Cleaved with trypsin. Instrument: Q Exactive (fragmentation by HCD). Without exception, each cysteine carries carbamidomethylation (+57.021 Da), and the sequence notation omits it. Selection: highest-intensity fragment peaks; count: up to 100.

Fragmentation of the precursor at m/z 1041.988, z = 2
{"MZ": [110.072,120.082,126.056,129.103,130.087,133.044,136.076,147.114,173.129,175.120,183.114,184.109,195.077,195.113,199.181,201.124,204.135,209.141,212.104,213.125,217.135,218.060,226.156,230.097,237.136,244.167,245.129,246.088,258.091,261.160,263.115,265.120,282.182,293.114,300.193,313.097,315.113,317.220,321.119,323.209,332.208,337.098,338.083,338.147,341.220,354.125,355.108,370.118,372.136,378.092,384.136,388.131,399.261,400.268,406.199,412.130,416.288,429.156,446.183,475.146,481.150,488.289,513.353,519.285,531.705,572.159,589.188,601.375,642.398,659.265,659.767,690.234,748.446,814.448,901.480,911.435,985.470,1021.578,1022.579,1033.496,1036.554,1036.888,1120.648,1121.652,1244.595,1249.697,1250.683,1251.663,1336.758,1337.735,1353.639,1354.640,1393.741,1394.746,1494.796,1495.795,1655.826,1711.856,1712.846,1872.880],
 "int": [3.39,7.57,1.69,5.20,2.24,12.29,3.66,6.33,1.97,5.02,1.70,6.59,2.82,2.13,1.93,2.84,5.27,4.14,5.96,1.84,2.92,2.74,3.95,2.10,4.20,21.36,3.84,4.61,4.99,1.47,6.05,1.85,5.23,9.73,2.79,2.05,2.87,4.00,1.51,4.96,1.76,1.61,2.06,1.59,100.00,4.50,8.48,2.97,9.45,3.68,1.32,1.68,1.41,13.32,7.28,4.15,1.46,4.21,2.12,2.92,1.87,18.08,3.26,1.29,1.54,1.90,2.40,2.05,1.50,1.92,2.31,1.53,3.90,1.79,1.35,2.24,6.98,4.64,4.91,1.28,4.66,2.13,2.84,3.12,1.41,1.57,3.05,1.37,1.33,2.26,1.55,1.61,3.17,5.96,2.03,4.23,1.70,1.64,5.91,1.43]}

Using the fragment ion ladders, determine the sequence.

In neutral form, the 2+ precursor at m/z 1041.988 has a mass of 2081.961 Da.

y series from the C-terminal end, starting value H2O + H+ (19.018):
y1 147.114: +128.096 = K
y2 244.167: +97.053 = P
y3 341.220: +97.053 = P
y4 488.289: +147.069 = F
y5 601.375: +113.086 = L/I
y6 748.446: +147.071 = F
y(n) 1021.578: +273.132 = maybe C(+57.02) + L/I; order not shown
y(n) 1120.648: +99.070 = V
y(n) 1249.697: +129.049 = E
y(n) 1393.741: +144.044 = maybe G + S; order not shown
y(n) 1494.796: +101.055 = T
y(n) 1711.856: +217.060 = maybe C(+57.02) + G; order not shown
Last y ion to MH+: 371.11 = a gap, not read here

Stepping through the b ions from the N-terminus, beginning from a proton (1.007):
b2 212.104: +211.097 = maybe N + P; order not shown
b3 372.136: +160.032 = C(+57.02)
b4 429.156: +57.020 = G
b5 589.188: +160.032 = C(+57.02)
b6 690.234: +101.046 = T

Reading, N- to C-terminus: {211.097}CGCT{144.044}EV{273.132}FLFPPK (unresolved stretches are given as masses). Leu and Ile weigh the same, so both are written L.

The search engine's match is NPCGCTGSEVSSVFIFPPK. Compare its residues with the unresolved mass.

211.097 Da is NP, whose residues add up to 211.096.
144.044 Da is GS, whose residues add up to 144.053.
273.132 Da is SSV, whose residues add up to 273.132.
Total: 2081.955 Da calculated, 2081.961 Da from the precursor.

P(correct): 0.99
Peak labels: imm(F) (120.082) | y1-H2O (129.103) | y1-NH3 (130.087) | imm(C(cam)) (133.044) | y1 (147.114) | a2 (184.109) | b2-NH3 (195.077) | internal PP (195.113) | b2 (212.104) | internal FP-CO (217.135) | internal CG (218.060) | y2-H2O (226.156) | internal PC-CO (230.097) | y2 (244.167) | internal FP (245.129) | internal PC (258.091) | internal FI (261.160) | internal PCG (315.113) | y3-H2O (323.209) | y3 (341.220) | b3-H2O (354.125) | b3-NH3 (355.108) | b3 (372.136) | internal CGC (378.092) | b4-NH3 (412.130) | b4 (429.156) | internal PCGC (475.146) | y4 (488.289) | b5-NH3 (572.159) | b5 (589.188) | y5 (601.375) | b6 (690.234) | y6 (748.446) | y9 (1021.578) | y9 isotope (1022.579) | y10 (1120.648) | y10 isotope (1121.652) | y11 (1249.697) | y13 (1393.741) | y14 (1494.796) | y16 (1711.856)